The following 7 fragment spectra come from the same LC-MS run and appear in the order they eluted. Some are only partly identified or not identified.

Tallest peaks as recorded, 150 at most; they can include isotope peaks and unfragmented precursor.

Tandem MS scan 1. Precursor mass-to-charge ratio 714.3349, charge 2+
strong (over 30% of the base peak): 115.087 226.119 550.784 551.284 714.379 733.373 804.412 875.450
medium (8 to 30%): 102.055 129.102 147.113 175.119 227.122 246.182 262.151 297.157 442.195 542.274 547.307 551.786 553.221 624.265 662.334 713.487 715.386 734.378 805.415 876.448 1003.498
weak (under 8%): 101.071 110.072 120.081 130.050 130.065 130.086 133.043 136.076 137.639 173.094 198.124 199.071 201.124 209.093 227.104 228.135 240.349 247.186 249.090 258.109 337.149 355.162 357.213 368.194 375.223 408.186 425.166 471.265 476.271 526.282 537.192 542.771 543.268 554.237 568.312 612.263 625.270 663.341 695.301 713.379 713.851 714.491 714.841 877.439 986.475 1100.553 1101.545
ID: ES[Dehydrated]EPQAAADATEVK
Chance of being right: 0.65
Competing matches: ESE[Dehydrated]PQAAADATEVK (0.15); E[Dehydrated]SEPQAAADATEVK (0.10)
Species: Mus musculus; Observed mass: 1426.655 Da
Peak labels (top candidate):
internal PQ: 226.119
y11^2: 550.784
y9: 875.450
y8: 804.412
y7: 733.373
y11^2 iso1: 551.284
y1: 147.113
b6: 624.265
y11-NH3^2: 542.274
y6: 662.334
y1-H2O: 129.102
internal PQA: 297.157
y9 iso1: 876.448
y2: 246.182
y11^2 iso2: 551.786
y8 iso1: 805.415
b5: 553.221
y7 iso1: 734.378
a1: 102.055
internal PQ iso1: 227.122
y5: 547.307
y10: 1003.498
y1-NH3: 130.086
y11-NH3^2 iso1: 542.771
immonium Q: 101.071
b6 iso1: 625.270
b4: 425.166
y11: 1100.553
y6 iso1: 663.341
b7: 695.301
internal PQ-CO: 198.124
internal EP-H2O: 209.093
b2: 199.071
y3-H2O: 357.213
internal EP: 227.104
internal PQAA: 368.194
y10-NH3: 986.475
y2 iso1: 247.186
y11-NH3^2 iso2: 543.268
y4: 476.271
y3: 375.223
internal EPQ-H2O: 337.149
internal AAD: 258.109
internal EPQ: 355.162
internal AT: 173.094

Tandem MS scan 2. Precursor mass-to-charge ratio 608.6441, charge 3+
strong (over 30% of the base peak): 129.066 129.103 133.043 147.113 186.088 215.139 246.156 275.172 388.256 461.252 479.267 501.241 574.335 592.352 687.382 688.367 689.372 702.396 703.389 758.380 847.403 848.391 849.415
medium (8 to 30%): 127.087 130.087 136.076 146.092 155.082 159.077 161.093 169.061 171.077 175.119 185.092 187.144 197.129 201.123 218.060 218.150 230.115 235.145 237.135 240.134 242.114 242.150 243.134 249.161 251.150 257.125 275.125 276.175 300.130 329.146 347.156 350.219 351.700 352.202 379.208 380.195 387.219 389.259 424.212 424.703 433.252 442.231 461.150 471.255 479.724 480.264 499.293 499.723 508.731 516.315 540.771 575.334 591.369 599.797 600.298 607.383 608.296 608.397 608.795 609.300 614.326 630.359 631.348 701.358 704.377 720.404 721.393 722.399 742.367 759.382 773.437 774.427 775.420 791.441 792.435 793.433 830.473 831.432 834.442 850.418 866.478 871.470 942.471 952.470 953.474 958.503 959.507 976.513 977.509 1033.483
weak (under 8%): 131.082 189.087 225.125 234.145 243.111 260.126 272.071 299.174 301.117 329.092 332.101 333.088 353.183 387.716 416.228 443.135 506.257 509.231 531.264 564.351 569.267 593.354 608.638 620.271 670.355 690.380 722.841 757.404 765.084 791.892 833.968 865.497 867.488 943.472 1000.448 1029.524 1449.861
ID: EIVHIQAGQC[Carbamidomethyl]GN[Deamidated]QIGAK
Chance of being right: 0.45
Competing matches: EIVHIQAGQ[Deamidated]C[Carbamidomethyl]GNQIGAK (0.20); EIVHLQAGQ[Deamidated]C[Carbamidomethyl]GNQIGAK (0.20); EIVHIQAGQC[Carbamidomethyl]GNQIGAK picked at isotope +1 (0.05)
Observed mass: 1822.910 Da
Peak labels (top candidate):
y8: 848.391
y3: 275.172
y7: 688.367
b6-H2O: 702.396
a2: 215.139
y1: 147.113
y4: 388.256
immonium C(cam): 133.043
b6-NH3: 703.389
b4-H2O: 461.252
b5-H2O: 574.335
internal AG: 129.066
y7 iso1: 689.372
internal GQ: 186.088
y1-H2O: 129.103
b4: 479.267
b5: 592.352
b9-H2O: 958.503
b6: 720.404
b7-NH3: 774.427
b7-H2O: 773.437
y5: 516.315
y6: 631.348
b7: 791.441
y1-NH3: 130.087
b9-H2O iso1: 959.507
y2: 218.150
y5-NH3: 499.293
b5-H2O iso1: 575.334
y8^2: 424.703
b2: 243.134
b8-NH3: 831.432
internal HIQ: 379.208
b7-H2O^2: 387.219
y10-NH3^2: 508.731
b9: 976.513
y3 iso1: 276.175
internal VH: 237.135
y2-NH3: 201.123
internal IQ: 242.150
b6-H2O^2: 351.700
internal QAG: 257.125
y10: 1033.483
y6-NH3: 614.326
internal IVH: 350.219
b4^2: 240.134
internal HI: 251.150
y4 iso1: 389.259
internal C[Carbamidomethyl]G: 218.060
b6-H2O^2 iso1: 352.202
a5: 564.351
p^3: 608.638
internal C[Carbamidomethyl]GN[Deamidated]: 333.088
y10-NH3^2 iso1: 509.231
b5 iso1: 593.354
b2-H2O: 225.125
y7 iso2: 690.380
internal GN[Deamidated]Q: 301.117
b8-NH3^2: 416.228
internal QIG: 299.174

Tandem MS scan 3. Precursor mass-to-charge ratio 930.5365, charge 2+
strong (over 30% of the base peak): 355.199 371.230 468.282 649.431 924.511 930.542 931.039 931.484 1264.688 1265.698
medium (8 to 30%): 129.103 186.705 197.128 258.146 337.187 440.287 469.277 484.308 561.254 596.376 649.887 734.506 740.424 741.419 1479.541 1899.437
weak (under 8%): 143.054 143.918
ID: PVSAIKPTAAPPLAEAGAAK
Chance of being right: 0.90
Modified residues: none; Elemental formula: C84H142N22O25; Cleavages seen: 5 of 19; Observed mass: 1859.058 Da
Peak labels:
y14: 1264.688
y14 iso1: 1265.698
b4: 355.199
internal VSAI: 371.230
b5: 468.282
y10: 924.511
internal VSA: 258.146
b4-H2O: 337.187
y1-H2O: 129.103
b6: 596.376
b2: 197.128
a5: 440.287

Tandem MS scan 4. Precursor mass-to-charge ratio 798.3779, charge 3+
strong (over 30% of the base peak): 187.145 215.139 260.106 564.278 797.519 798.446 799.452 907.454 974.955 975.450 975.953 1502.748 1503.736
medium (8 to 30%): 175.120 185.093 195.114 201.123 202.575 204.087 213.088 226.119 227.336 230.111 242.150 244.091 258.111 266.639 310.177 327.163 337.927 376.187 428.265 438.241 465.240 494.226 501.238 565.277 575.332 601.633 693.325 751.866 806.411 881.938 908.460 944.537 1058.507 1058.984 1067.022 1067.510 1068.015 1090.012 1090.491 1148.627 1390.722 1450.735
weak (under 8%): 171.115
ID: MQQENMKPQ[Deamidated]EQLTLEPYER
Chance of being right: 0.50
Competing matches: MQQENMKPQEQ[Deamidated]LTLEPYER (0.35)
Species: Mus musculus; Observed mass: 2392.112 Da
Peak labels (top candidate):
y4: 564.278
b2: 260.106
y12: 1503.736
y7: 907.454
y7 iso1: 908.460
y5: 693.325
y17^2: 1067.510
y17-H2O^2: 1058.507
y1: 175.120
y17^2 iso1: 1068.015
y14^2: 881.938
b8^2: 494.226
y6: 806.411
y4 iso1: 565.277

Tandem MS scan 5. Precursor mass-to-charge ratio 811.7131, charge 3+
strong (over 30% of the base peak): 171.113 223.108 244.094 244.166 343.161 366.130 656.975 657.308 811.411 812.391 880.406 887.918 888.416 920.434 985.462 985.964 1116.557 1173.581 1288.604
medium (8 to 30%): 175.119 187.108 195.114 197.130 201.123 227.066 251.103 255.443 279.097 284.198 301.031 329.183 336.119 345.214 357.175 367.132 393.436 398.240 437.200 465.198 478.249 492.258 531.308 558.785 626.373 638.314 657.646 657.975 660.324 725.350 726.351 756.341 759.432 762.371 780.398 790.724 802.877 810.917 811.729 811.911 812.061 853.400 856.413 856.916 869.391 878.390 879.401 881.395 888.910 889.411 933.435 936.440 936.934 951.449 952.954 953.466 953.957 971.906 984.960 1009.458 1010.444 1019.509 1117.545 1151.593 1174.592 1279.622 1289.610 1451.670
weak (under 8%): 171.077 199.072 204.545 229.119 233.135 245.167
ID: SYDVPPPPM[Oxidation]EPDHPFYSNISK
Chance of being right: 0.35
Observed mass: 2432.117 Da
Peak labels:
b3: 366.130
y17^2 iso2: 985.964
a2: 223.108
y15^2: 887.918
y15^2 iso1: 888.416
y17^2 iso1: 985.462
y17^2: 984.960
b2: 251.103
y16^2 iso1: 936.934
y15-NH3^2: 879.401
y16^2: 936.440
y15^2 iso3: 889.411
y15^2 iso2: 888.910
b8: 853.400
b3 iso1: 367.132
b4: 465.198
y8^2: 478.249

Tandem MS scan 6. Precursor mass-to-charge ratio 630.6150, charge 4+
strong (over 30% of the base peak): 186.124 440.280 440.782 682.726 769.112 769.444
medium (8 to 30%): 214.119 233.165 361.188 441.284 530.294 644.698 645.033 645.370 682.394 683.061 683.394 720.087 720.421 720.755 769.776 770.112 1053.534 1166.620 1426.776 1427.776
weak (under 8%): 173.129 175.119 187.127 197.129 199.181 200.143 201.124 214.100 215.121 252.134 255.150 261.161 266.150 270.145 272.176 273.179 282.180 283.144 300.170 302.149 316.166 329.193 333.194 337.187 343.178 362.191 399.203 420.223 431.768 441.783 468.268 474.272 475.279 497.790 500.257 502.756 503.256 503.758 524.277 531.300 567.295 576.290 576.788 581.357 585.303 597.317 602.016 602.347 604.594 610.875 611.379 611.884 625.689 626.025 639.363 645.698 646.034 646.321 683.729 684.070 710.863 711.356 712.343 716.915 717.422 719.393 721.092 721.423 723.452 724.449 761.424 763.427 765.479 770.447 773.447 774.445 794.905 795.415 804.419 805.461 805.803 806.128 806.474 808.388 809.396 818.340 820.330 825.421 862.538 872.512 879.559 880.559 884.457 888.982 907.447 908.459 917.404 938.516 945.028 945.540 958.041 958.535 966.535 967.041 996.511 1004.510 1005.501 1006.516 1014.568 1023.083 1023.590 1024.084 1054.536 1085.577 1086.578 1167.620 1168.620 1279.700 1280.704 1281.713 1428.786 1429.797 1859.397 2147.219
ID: NVFIIGATNRPDIIDPAILRPGR picked at isotope +1
Chance of being right: 0.45
Competing matches: NVFIIGATN[Deamidated]RPDIIDPAILRPGR (0.40)
Species: Mus musculus; Observed mass: 2518.431 Da (M+1 peak)
Peak labels (top candidate):
y8^2: 440.280
y8^2 iso1: 440.782
y21^3 iso1: 769.444
a2: 186.124
y19^3 iso1: 682.726
y21^3: 769.112
y18^3: 644.698
y19^3: 682.394
y21^3 iso2: 769.776
y20^3 iso1: 720.421
b2: 214.119
y18^3 iso1: 645.033
y20^3: 720.087
b3: 361.188
y21^3 iso3: 770.112
y19^3 iso2: 683.061
y8^2 iso2: 441.284
y18^3 iso2: 645.370
y19^3 iso3: 683.394
internal FI-CO: 233.165
y20^3 iso2: 720.755
b3 iso1: 362.191
b4: 474.272
internal FI: 261.161
y17^3 iso1: 626.025
y11^2: 610.875
y8: 879.559
a2 iso1: 187.127
y20^3 iso3: 721.092
y18^2 iso1: 967.041
y3: 329.193
y17^3: 625.689
y8-NH3^2: 431.768
y8^2 iso3: 441.783
y19^2 iso1: 1023.590
y18^2: 966.535
y11^2 iso1: 611.379
b2 iso1: 215.121
y5-NH3: 581.357
y13^2: 716.915
y8 iso1: 880.559
y1: 175.119
internal PAI: 282.180
y13^2 iso1: 717.422
y19^2: 1023.083
y16^3 iso1: 602.347
a3: 333.194
y19^2 iso2: 1024.084
b3-H2O: 343.178
y16^3: 602.016
y4-NH3: 468.268
y7-NH3: 765.479
y19-NH3^2: 1014.568
y11^2 iso2: 611.884
y9^2: 497.790
b4 iso1: 475.279

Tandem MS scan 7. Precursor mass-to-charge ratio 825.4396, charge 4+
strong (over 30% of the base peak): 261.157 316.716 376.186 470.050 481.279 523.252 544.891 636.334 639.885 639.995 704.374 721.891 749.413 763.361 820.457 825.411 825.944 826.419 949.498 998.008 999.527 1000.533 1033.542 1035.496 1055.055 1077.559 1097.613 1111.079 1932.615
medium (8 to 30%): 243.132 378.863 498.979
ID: SIVDYKPSLDLLEQQHQLIQEALIFDNK picked at isotope +1
Chance of being right: 0.30
Competing matches: SIVDYKPSLDLLEQQHQ[Deamidated]LIQEALIFDNK (0.20); SIVDYKPSLDLLEQQ[Deamidated]HQLIQEALIFDNK (0.15); SIVDYKPSLDLLEQ[Deamidated]QHQLIQEALIFDNK (0.15)
Observed mass: 3297.729 Da (M+1 peak)
Peak labels (top candidate):
y5: 636.334
y6: 749.413
y4: 523.252
y7: 820.457
b17^2: 998.008
y8: 949.498
y2: 261.157
y3: 376.186
y9: 1077.559
b19^2: 1111.079
internal LE: 243.132

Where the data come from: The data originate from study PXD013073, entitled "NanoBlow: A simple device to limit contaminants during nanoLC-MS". The sample derives from Mus musculus. Recorded for this sample: material: brain tryptic digest; dose: 100 ng peptide injected. Protein digestion was performed with trypsin. Run on Q Exactive, fragmented with HCD.